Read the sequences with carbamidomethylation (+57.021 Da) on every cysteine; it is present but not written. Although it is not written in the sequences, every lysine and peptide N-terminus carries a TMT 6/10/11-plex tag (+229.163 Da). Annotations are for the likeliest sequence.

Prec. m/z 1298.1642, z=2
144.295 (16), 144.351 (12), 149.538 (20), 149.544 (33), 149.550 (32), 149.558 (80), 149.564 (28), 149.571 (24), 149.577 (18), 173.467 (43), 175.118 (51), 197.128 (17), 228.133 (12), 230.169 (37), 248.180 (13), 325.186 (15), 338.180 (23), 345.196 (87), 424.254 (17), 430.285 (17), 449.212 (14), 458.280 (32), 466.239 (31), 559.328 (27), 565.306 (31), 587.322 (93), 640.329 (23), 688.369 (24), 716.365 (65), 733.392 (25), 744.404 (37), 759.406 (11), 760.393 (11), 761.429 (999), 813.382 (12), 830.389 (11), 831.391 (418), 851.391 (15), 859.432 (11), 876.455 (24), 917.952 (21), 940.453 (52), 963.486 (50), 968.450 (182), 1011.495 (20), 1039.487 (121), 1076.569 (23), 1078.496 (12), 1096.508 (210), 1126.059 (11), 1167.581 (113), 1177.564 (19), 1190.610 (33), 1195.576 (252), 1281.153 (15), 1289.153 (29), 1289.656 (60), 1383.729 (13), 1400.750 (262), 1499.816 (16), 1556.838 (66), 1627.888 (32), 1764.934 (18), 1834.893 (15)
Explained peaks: y1 = 175.118; VP internal = 197.128; LN internal = 228.133; whole tag = 230.169; PLN internal = 325.186; y2 = 338.180; b1 = 345.196; VPLN internal = 424.254; a2 = 430.285; y3-NH3 = 449.212; b2 = 458.280; y3 = 466.239; a3 = 559.328; y4 = 565.306; b3 = 587.322; PLNISD internal = 640.329; a4 = 688.369; b4 = 716.365; y6-NH3 = 744.404; y6 = 761.429; b5-H2O = 813.382; b5 = 831.391; y7-NH3 = 859.432; y7 = 876.455; b15^2 = 917.952; a6 = 940.453; y8 = 963.486; b6 = 968.450; a7 = 1011.495; b7 = 1039.487; y9 = 1076.569; b8-H2O = 1078.496; b8 = 1096.508; y20^2 = 1126.059; a9 = 1167.581; b9-H2O = 1177.564; y10 = 1190.610; b9 = 1195.576; prec-H2O^2 = 1289.153; prec-NH3^2 = 1289.656; y12-NH3 = 1383.729; y12 = 1400.750; y13 = 1499.816; y14 = 1556.838; y15 = 1627.888; y16 = 1764.934; b15 = 1834.893
Peptide matches:
1. DLEEDHAGVPLNISDPVVQYR | near certain
Modified residues: only the fixed ones
Monoisotopic mass: 2594.3179 Da
Mass error: -1.6 ppm
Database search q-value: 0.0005
Taxon: Chaetomium thermophilum
Neutral mass: 2594.314 Da
Residues the ladder does not order: P10-L11, P16-V17

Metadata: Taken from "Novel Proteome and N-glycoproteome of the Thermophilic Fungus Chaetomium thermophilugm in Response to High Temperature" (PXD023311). organism=Thermochaetoides thermophila. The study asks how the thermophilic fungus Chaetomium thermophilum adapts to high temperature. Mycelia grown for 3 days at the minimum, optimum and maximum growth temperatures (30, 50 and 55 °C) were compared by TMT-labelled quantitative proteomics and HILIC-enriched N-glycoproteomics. Conditions of this sample: strain: CGMCC 3.17990; material: mycelium; medium: CCM medium; time: 3 days growth; temperature: 30, 50 and 55 °C mixed in one TMT set; fraction: 5. Protease: trypsin. Acquisition details: instrument Q Exactive Plus, fragmentation HCD.